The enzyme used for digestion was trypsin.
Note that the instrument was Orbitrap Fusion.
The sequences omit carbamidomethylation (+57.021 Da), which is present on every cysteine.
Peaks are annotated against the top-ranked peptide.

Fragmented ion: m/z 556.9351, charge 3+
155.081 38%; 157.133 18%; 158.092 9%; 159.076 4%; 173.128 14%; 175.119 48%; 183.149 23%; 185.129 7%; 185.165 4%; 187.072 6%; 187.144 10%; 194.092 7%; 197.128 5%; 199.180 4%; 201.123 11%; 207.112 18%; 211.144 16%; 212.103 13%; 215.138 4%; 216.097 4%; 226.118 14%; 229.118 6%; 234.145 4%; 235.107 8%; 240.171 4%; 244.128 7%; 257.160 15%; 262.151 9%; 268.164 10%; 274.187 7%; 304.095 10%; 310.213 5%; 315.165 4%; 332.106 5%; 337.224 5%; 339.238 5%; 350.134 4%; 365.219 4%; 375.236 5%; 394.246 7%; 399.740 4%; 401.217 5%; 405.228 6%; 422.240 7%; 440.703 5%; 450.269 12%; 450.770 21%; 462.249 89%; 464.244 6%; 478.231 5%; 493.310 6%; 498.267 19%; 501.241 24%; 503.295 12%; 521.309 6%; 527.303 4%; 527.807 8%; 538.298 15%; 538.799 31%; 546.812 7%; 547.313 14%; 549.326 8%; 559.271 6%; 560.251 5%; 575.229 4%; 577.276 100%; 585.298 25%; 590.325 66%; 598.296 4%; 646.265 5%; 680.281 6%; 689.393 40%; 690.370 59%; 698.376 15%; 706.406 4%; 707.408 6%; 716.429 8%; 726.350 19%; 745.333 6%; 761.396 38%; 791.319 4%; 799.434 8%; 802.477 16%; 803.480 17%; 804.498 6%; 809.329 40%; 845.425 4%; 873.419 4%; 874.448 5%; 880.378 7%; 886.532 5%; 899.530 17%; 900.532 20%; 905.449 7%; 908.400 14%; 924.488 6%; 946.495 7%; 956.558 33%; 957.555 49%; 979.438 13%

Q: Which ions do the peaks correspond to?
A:
158.092,y1-NH3
175.119,y1
207.112,a2
235.107,b2
257.160,y2-NH3
274.187,y2
304.095,internal DGM
315.165,internal ADK
332.106,internal SDE
350.134,b3
405.228,y3
462.249,y4
478.231,b4
559.271,y5-H2O
560.251,y5-NH3
577.276,y5
761.396,y7
791.319,b7-H2O
809.329,b7
908.400,b8
979.438,b9

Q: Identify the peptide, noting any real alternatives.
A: YADKSDEVAIDGMVR (0.99)

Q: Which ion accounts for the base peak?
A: That peak, m/z 577.276, is y5: the last 5 residues (DGMVR), charge 1+.

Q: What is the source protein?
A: ATPase AAA-type core domain-containing protein (SPO3323, Q5LN89, Ruegeria pomeroyi), residues 614 to 628.